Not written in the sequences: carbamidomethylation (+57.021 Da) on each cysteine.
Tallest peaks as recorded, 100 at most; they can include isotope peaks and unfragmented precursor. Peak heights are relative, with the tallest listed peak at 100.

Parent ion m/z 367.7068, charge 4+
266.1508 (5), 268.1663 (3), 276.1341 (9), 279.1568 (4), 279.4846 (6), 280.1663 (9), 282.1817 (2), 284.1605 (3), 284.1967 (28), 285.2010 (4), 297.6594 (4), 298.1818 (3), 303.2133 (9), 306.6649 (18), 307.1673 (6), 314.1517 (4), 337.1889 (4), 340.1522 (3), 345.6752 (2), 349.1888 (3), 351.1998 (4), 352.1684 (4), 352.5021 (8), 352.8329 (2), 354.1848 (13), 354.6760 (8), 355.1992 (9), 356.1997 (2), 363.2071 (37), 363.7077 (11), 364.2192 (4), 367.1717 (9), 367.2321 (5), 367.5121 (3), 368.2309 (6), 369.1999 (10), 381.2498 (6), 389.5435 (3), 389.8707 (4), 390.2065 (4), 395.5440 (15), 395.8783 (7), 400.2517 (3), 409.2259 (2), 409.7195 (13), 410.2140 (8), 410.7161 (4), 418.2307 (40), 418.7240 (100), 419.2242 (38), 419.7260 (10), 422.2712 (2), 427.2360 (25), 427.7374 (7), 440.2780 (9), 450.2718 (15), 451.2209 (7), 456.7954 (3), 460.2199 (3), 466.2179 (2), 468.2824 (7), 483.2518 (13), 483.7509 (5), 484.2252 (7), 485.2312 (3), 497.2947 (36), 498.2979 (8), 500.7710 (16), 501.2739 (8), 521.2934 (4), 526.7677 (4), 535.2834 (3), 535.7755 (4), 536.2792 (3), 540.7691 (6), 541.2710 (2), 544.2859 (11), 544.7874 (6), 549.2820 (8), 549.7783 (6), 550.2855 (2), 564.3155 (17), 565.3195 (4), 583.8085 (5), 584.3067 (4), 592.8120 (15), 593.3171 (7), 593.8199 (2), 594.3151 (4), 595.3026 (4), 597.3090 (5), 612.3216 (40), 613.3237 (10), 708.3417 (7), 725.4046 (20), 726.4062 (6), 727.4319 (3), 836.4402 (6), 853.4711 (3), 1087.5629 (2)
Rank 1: VALPSFQLDGHRK (very strong, 99%)
Modified residues: none
Error: -0.9 ppm
Explained intensity: 68%
Cleavages seen: 9 of 12
From protein: Patatin-like phospholipase family protein (MXAN_4295, Q1D4F3)
Location: 131-143
Organism: Myxococcus xanthus
Observed mass: 1466.798 Da
Annotation: 418.72 y7-NH3++, 612.32 y5, 418.23 y7-H2O++, 419.22 y7-NH3++ 13C, 363.21 y6++, 497.29 y4, 284.20 b3, 427.24 y7++, 725.40 y6, 306.66 y5++, 500.77 y8++, 395.54 y10+++, 592.81 y10++, 450.27 b5-H2O, 363.71 y6++ 13C, 544.29 y9++, 419.73 y7-NH3++ 13C2, 613.32 y5 13C, 276.13 internal-FQ, 303.21 y2, 440.28 y3, 498.30 y4 13C, 501.27 y8++ 13C, 427.74 y7++ 13C, 593.32 y10++ 13C, 395.88 y10+++ 13C, 468.28 b5, 544.79 y9++ 13C, 726.41 y6 13C, 381.25 b4, 836.44 y7-NH3, 307.17 y5++ 13C, 583.81 y10-H2O++, 535.78 y9-NH3++, 297.66 y5-H2O++, 285.20 y2-H2O, 584.31 y10-H2O++ 13C, 460.22 internal-PSFQ, 535.28 y9-H2O++, 853.47 y7, 536.28 y9-NH3++ 13C, 282.18 internal-ALP, 466.22 internal-DGHR, 1087.56 y9, 593.82 y10++ 13C2

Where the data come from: The biological source of the sample is Myxococcus xanthus DK 1622. Sample details: strain: DK1622 background; material: cells. Protease used: trypsin. Instrument = Orbitrap Exploris 480; fragmentation = HCD.